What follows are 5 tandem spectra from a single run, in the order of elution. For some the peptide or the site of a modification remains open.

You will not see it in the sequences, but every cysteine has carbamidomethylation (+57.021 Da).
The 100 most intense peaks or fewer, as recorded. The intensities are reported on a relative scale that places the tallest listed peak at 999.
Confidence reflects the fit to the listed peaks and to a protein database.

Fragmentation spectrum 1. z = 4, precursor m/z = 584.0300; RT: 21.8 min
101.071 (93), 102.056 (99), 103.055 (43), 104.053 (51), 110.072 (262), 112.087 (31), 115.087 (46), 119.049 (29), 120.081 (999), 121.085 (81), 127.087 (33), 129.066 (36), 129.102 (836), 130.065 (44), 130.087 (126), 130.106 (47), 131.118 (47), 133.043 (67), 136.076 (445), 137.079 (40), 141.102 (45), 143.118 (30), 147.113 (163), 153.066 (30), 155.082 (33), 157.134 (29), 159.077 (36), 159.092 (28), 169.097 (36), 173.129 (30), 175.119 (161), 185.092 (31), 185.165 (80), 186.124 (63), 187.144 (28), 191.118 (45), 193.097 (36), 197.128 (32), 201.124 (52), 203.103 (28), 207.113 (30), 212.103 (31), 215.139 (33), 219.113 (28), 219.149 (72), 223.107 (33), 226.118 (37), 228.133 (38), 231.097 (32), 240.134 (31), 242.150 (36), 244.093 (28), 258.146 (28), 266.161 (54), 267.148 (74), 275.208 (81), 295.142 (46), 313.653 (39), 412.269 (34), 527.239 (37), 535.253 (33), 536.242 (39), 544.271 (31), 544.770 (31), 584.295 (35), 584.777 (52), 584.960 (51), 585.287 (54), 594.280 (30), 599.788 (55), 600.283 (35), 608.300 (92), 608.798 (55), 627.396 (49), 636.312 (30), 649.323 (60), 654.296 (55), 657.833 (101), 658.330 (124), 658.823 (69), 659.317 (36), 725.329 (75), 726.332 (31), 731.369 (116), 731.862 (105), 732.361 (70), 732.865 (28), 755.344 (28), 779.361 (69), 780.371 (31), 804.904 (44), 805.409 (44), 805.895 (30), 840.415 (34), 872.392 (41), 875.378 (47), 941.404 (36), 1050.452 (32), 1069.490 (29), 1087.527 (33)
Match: GKM[+15.9949]SAYAFFVQTCREEHKK
P(correct): 90%
Competing matches: -
Peak assignments: imm(Q) at 101.071; imm(E) at 102.056; imm(M) at 104.053; imm(H) at 110.072; imm(R-NH3) at 112.087; imm(F) at 120.081; imm(F) 13C at 121.085; y1-H2O at 129.102; y1-NH3 at 130.087; y1-H2O 13C at 130.106; imm(C(cam)) at 133.043; imm(Y) at 136.076; imm(Y) 13C at 137.079; y1 at 147.113; SA internal at 159.077; b2-NH3 at 169.097; b2 at 186.124; AF-CO internal at 191.118; AF internal at 219.113; VQ internal at 228.133; HK internal at 266.161; FF-CO internal at 267.148; y2 at 275.208; FF internal at 295.142; y3 at 412.269; y8++ at 544.271; y8++ 13C at 544.770; y9-NH3++ at 599.788; y9++ at 608.300; y9++ 13C at 608.798; y10-NH3++ at 649.323; b6 at 654.296; y10++ at 657.833; y10++ 13C at 658.330; b7 at 725.329; b7 13C at 726.332; y11++ at 731.369; y12++ at 804.904; y12++ 13C at 805.409; y13++ at 840.415; b8 at 872.392; y8 at 1087.527

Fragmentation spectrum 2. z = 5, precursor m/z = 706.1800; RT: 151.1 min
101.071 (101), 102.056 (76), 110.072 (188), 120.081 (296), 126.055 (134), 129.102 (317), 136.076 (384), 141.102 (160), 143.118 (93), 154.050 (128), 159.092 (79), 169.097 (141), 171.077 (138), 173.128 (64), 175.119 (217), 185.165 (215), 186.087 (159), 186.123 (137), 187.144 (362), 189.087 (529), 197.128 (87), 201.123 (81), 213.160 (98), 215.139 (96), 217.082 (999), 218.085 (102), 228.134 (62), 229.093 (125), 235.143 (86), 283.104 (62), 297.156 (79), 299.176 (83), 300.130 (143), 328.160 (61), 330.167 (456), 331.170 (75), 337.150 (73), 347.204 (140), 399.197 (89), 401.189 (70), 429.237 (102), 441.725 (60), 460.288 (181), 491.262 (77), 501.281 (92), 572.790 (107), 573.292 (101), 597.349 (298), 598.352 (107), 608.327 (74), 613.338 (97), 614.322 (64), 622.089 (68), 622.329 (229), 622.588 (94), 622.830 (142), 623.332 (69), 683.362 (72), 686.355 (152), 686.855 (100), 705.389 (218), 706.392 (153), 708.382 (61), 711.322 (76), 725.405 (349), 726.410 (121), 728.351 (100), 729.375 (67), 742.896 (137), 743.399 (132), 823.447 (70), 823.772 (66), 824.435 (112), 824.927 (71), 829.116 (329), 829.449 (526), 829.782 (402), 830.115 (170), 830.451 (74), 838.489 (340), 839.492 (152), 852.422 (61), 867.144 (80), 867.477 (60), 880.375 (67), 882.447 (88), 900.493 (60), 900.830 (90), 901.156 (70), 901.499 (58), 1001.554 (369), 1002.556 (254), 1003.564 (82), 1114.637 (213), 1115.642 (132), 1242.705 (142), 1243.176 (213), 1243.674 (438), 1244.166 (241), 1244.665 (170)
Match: SELVANNVTLPAGEQ[+0.9840]RKDVYVQLYLQHLTAR
P(correct): 55%
Competing matches: SELVANNVTLPAGEQRKDVYVQLYLQHLTAR picked at isotope +1 (15%); SELVANN[+0.9840]VTLPAGEQRKDVYVQLYLQHLTAR (10%); SELVANNVTLPAGEQRKDVYVQ[+0.9840]LYLQHLTAR (10%)
Peak assignments (first sequence): imm(Q) at 101.071; imm(E) at 102.056; imm(H) at 110.072; imm(Y) at 136.076; PA-CO internal at 141.102; PA internal at 169.097; VT-CO internal at 173.128; y1 at 175.119; LV-CO internal at 185.165; AN internal at 186.087; TL-CO internal at 187.144; a2 at 189.087; TL-H2O internal at 197.128; VT internal at 201.123; LV internal at 213.160; TL internal at 215.139; b2 at 217.082; b2 13C at 218.085; VQ internal at 228.134; NN internal at 229.093; y5++ at 299.176; ANN internal at 300.130; NNV internal at 328.160; b3 at 330.167; b3 13C at 331.170; y3 at 347.204; VANN internal at 399.197; b4 at 429.237; y4 at 460.288; y8++ at 501.281; y5 at 597.349; y5 13C at 598.352; y10-NH3++ at 613.338; b6 at 614.322; y6-NH3 at 708.382; b7-NH3 at 711.322; y6 at 725.405; y6 13C at 726.410; b7 at 728.351; b20+++ at 729.375; y7 at 838.489; y7 13C at 839.492; y22+++ at 867.144; y22+++ 13C at 867.477; y8 at 1001.554; y8 13C at 1002.556; y8 13C2 at 1003.564; y9 at 1114.637; y9 13C at 1115.642; y10 at 1242.705; y21++ at 1243.674; y21++ 13C at 1244.166; y21++ 13C2 at 1244.665

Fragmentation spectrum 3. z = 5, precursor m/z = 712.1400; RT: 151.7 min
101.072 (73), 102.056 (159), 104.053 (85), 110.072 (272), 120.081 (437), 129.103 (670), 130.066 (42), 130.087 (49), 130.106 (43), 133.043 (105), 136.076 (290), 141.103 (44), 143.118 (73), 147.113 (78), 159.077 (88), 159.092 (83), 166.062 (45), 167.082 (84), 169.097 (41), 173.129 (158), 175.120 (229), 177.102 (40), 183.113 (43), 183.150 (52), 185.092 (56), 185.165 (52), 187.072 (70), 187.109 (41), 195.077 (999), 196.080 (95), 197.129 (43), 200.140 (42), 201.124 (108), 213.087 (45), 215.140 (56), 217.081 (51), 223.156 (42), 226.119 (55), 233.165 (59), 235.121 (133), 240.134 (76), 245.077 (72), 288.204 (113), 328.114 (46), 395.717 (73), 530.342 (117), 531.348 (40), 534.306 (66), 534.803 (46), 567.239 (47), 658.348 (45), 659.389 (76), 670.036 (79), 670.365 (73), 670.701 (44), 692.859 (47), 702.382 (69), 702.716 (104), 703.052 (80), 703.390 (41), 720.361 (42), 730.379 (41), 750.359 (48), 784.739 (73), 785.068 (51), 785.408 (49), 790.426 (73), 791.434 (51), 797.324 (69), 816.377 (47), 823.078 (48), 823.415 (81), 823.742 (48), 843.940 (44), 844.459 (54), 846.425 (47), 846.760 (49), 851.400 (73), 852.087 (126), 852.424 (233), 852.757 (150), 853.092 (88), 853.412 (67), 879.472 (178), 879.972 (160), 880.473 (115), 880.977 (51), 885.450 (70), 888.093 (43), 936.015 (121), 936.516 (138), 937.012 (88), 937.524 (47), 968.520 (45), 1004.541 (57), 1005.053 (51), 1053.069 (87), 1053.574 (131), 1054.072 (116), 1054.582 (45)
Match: [+42.0106]-QMEKDETVSDCSPHIANIGRLVEDMENKIR
P(correct): 99%
Competing matches: -
Peak assignments: imm(Q) at 101.072; imm(E) at 102.056; imm(M) at 104.053; imm(H) at 110.072; imm(C(cam)) at 133.043; y1 at 175.120; y3-NH3++ at 200.140; y2 at 288.204; y6++ at 395.717; y4 at 530.342; y4 13C at 531.348; y5 at 659.389; y17+++ at 670.036; y17+++ 13C at 670.365; y17+++ 13C2 at 670.701; y18+++ at 702.382; y18+++ 13C at 702.716; y18+++ 13C2 at 703.052; y18+++ 13C3 at 703.390; y12++ at 730.379; y20+++ at 784.739; y20+++ 13C at 785.068; y20+++ 13C2 at 785.408; y6 at 790.426; y6 13C at 791.434; y21+++ at 823.078; y21+++ 13C at 823.415; y22+++ at 852.087; y22+++ 13C at 852.424; y22+++ 13C2 at 852.757; y22+++ 13C3 at 853.092; y15++ at 879.472; y15++ 13C at 879.972; y15++ 13C2 at 880.473; y15++ 13C3 at 880.977; y16++ at 936.015; y16++ 13C at 936.516; y16++ 13C2 at 937.012; y17++ at 1004.541; y18++ at 1053.069; y18++ 13C at 1053.574; y18++ 13C2 at 1054.072; y18++ 13C3 at 1054.582

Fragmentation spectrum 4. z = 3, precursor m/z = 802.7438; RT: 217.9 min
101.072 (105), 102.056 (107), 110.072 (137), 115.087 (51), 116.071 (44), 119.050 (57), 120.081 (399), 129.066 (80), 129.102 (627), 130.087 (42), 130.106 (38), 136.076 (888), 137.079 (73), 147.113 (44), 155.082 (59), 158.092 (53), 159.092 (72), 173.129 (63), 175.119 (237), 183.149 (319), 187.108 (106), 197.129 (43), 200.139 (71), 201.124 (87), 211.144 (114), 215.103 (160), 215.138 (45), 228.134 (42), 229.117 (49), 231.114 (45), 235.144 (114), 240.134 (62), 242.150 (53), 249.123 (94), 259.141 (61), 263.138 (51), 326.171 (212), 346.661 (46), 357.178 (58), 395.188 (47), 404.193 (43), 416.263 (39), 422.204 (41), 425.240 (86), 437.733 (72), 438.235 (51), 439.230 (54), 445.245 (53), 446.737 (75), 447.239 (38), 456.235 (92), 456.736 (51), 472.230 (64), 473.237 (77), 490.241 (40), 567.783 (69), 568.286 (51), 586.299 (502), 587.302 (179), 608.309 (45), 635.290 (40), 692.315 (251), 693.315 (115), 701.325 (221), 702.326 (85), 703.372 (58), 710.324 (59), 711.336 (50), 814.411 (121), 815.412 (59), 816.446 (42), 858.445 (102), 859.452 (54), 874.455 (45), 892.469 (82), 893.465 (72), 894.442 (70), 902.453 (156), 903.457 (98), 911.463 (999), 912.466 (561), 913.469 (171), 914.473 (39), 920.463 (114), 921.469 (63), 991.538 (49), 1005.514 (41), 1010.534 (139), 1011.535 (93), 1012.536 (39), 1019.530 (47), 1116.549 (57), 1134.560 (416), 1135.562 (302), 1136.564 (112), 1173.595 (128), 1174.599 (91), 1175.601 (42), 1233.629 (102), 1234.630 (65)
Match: EFGRYGPIVDVYVPLDFYTR
P(correct): 99%
Competing matches: -
Peak assignments: a1 at 102.056; imm(F) at 120.081; imm(Y) at 136.076; imm(Y) 13C at 137.079; GP internal at 155.082; y1-NH3 at 158.092; y1 at 175.119; PI-CO internal at 183.149; VD-CO internal at 187.108; VP internal at 197.129; LD-CO internal at 201.124; PI internal at 211.144; VD internal at 215.103; LD internal at 229.117; VY-CO internal at 235.144; a2 at 249.123; y2-NH3 at 259.141; VY internal at 263.138; PLD internal at 326.171; b6-H2O++ at 346.661; b7-H2O++ at 395.188; b7++ at 404.193; y3-NH3 at 422.204; PIVD internal at 425.240; y3 at 439.230; y7++ at 456.235; y7++ 13C at 456.736; b4-H2O at 472.230; PLDF internal at 473.237; b4 at 490.241; b10++ at 567.783; y4-H2O at 568.286; y4 at 586.299; y4 13C at 587.302; b11-H2O++ at 608.309; b5-H2O at 635.290; b6-H2O at 692.315; b6-H2O 13C at 693.315; y5 at 701.325; y5 13C at 702.326; b6 at 710.324; y6 at 814.411; y6 13C at 815.412; a8 at 892.469; a8 13C at 893.465; y7-NH3 at 894.442; b8-H2O at 902.453; b8-H2O 13C at 903.457; y7 at 911.463; y7 13C at 912.466; y7 13C2 at 913.469; y7 13C3 at 914.473; b8 at 920.463; b8 13C at 921.469; a9 at 991.538; y8 at 1010.534; y8 13C at 1011.535; y8 13C2 at 1012.536; b9 at 1019.530; b19++ at 1116.549; b10 at 1134.560; b10 13C at 1135.562; b10 13C2 at 1136.564; y9 at 1173.595; y9 13C at 1174.599; y9 13C2 at 1175.601; b11 at 1233.629; b11 13C at 1234.630

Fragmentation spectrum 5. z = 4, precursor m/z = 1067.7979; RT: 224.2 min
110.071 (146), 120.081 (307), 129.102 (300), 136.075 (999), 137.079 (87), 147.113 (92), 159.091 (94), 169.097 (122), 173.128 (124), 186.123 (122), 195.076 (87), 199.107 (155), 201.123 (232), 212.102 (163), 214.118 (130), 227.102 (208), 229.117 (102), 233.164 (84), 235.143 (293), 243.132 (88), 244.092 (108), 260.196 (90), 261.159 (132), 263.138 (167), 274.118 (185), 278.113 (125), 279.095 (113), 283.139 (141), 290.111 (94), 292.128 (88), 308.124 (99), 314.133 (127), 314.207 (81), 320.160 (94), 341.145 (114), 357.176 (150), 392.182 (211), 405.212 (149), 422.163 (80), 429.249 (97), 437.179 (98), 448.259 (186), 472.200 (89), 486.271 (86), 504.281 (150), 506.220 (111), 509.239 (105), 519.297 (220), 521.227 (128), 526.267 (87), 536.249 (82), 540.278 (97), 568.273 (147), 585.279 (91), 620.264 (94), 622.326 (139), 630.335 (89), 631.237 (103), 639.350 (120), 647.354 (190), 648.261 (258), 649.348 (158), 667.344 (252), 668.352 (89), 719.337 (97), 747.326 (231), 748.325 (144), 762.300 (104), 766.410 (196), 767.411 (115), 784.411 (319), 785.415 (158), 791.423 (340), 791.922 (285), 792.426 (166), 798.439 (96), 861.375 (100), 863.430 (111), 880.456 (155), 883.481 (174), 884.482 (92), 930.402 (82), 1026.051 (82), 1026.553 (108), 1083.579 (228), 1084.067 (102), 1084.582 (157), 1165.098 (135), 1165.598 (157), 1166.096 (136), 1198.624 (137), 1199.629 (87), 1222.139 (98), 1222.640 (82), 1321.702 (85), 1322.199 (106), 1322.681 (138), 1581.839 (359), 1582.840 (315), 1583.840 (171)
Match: VYGSFLVNPESGYNVSLLYDLENLPASKDSIVHQAGMLK
P(correct): 99%
Competing matches: -
Peak assignments: imm(H) at 110.071; imm(F) at 120.081; y1-H2O at 129.102; imm(Y) at 136.075; imm(Y) 13C at 137.079; y1 at 147.113; PA internal at 169.097; SL-CO internal at 173.128; VN-CO internal at 186.123; PE-CO internal at 199.107; SL internal at 201.123; NP internal at 212.102; VN internal at 214.118; PE internal at 227.102; DL internal at 229.117; FL-CO internal at 233.164; a2 at 235.143; LE internal at 243.132; EN internal at 244.092; y2 at 260.196; FL internal at 261.159; b2 at 263.138; GSF-H2O internal at 274.118; YN internal at 278.113; YD internal at 279.095; YGS-H2O internal at 290.111; GSF internal at 292.128; YGS internal at 308.124; PES internal at 314.133; SLL internal at 314.207; b3 at 320.160; NPE internal at 341.145; LEN internal at 357.176; LYD internal at 392.182; GSFL internal at 405.212; y4 at 448.259; DLEN internal at 472.200; y5 at 519.297; YDLE internal at 521.227; b5-H2O at 536.249; a6 at 639.350; y6 at 647.354; PESGYN internal at 648.261; b6 at 667.344; b6 13C at 668.352; b7 at 766.410; b7 13C at 767.411; y7 at 784.411; y7 13C at 785.415; y15++ at 791.423; y15++ 13C at 791.922; y15++ 13C2 at 792.426; b8-NH3 at 863.430; b8 at 880.456; y8 at 883.481; y8 13C at 884.482; y19++ at 1026.051; y19++ 13C at 1026.553; y21++ at 1165.098; y21++ 13C at 1165.598; y21++ 13C2 at 1166.096; y11 at 1198.624; y11 13C at 1199.629; y24++ at 1321.702; y24++ 13C at 1322.199; y15 at 1581.839; y15 13C at 1582.840; y15 13C2 at 1583.840

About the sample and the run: Species of origin: Homo sapiens. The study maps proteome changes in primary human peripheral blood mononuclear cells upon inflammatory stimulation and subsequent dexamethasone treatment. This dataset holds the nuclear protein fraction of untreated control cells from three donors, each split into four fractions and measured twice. Recorded for this sample: material: peripheral blood mononuclear cells; treatment: untreated control; extract: nuclear proteins; method: Q Exactive LC-MS/MS. The digesting enzyme was trypsin. How were the ions fragmented? By HCD.